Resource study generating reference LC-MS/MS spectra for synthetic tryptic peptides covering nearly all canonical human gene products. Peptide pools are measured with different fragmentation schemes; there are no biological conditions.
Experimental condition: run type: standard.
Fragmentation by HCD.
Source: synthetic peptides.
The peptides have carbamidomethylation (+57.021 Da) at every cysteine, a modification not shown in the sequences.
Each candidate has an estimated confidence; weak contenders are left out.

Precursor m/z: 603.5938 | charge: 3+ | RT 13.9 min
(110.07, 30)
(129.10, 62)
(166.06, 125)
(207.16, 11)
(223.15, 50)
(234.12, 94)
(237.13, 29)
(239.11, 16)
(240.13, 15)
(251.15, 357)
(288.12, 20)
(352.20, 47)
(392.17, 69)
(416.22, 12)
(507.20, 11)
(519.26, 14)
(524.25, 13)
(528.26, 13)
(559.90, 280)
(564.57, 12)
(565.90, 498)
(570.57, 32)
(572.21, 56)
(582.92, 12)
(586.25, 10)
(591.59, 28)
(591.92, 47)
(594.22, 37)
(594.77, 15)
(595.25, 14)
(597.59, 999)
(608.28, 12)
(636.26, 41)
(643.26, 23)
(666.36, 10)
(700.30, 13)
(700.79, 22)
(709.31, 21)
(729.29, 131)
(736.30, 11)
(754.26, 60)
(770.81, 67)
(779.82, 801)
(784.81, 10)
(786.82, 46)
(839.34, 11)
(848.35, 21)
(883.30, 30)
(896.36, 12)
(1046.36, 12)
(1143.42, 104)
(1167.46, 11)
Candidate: IHTGEKPYECSDCGR
Assignment confidence: near certain, 99%
Calculated mass: 1807.7618 Da
Mass error: -1.2 ppm
Bond coverage: 11 of 14
Order taken from the database: G4-E5, C13-R15
Marked peaks: 392.17 y(3), 507.20 y(4), 754.26 y(6), 883.30 y(7), 1046.36 y(8), 1143.42 y(9), 572.21 y(9)++, 636.26 y(10)++, 729.29 y(12)++, 779.82 y(13)++, 848.35 y(14)++, 565.90 y(14)+++, 251.15 b(2), 352.20 b(3), 666.36 b(6), 528.26 b(9)++, 608.28 b(10)++, 709.31 b(12)++, 770.81 y(13)-H2O++, 839.34 y(14)-H2O++, 519.26 b(9)-H2O++, 700.30 b(12)-H2O++, 223.15 a(2), 597.59 p-H2O+++, 239.11 internal HT, 288.12 internal TGE, 416.22 internal TGEK, 110.07 immonium H